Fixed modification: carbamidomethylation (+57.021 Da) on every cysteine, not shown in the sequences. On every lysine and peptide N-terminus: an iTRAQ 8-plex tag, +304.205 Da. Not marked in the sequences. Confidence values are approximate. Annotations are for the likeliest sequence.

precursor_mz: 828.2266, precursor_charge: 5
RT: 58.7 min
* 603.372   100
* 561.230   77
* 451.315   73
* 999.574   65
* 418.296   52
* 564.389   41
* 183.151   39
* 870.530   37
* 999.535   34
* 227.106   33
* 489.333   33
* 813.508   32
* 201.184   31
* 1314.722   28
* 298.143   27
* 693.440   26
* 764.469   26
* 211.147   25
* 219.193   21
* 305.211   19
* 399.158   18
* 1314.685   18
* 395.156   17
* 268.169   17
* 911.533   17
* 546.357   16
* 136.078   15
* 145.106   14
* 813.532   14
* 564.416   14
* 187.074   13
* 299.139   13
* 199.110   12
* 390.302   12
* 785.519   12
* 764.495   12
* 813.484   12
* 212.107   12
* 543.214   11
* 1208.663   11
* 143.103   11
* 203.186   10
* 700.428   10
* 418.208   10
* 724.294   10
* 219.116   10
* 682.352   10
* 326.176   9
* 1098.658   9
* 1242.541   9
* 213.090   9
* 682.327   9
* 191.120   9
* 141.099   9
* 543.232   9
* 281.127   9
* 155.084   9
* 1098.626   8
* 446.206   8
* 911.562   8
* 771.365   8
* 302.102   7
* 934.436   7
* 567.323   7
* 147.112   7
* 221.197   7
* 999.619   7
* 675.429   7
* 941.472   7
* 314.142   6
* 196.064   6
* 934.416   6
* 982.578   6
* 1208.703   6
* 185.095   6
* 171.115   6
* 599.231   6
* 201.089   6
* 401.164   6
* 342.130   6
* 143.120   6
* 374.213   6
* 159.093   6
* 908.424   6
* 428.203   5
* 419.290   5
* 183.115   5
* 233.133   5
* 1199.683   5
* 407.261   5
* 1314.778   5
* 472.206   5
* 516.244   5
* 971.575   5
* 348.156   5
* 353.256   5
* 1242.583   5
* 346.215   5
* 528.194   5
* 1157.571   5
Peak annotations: 451.315: y1 +K, 693.440: y3 +EL, 764.469: y4 +A, 911.562: y5 +F, 982.578: y6 +A, 1208.703: y8 +PE, 418.296: b1 +I, 489.333: b2 +A, 546.357: b3 +G, 603.372: b4 +G, 700.428: b5 +P, 813.508: b6 +L, 870.530: b7 +G, 999.574: b8 +E, 1098.658: b9 +V, 1199.683: b10 +T, 1314.722: b11 +D, 675.429: y3-H2O, 390.302: a1, 785.519: a6, 971.575: a8, 342.130: internal-DPE, 348.156: internal-EAF, 516.244: internal-PEAFA, 561.230: internal-PGGSFD, 136.078: immonium Y, 305.211: tag ion
Putative peptide: IAGGPLGEVTDPLYPGGSFDPLGLADDPEAFAELK
How sure: 99%
Molecular formula: C175[13C]14H290N42[15N]2O59
Theoretical neutral mass: 4136.1455 Da
Share of listed intensity explained: 46%
Bonds covered: 17 of 34
Neutral mass: 4136.097 Da
Order taken from the database: P12-D27, P28-E29, E33-L34

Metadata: Taxonomy: Arachis hypogaea. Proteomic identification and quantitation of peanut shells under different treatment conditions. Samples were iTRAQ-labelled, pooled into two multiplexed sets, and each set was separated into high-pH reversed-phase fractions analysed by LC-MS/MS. Sample conditions: run type: fraction series; material: shell; extract: high-pH reversed-phase peptide fraction; itraq channels: mixed treatment conditions. Digestion protease: trypsin. What were the spectra measured on? TripleTOF 5600.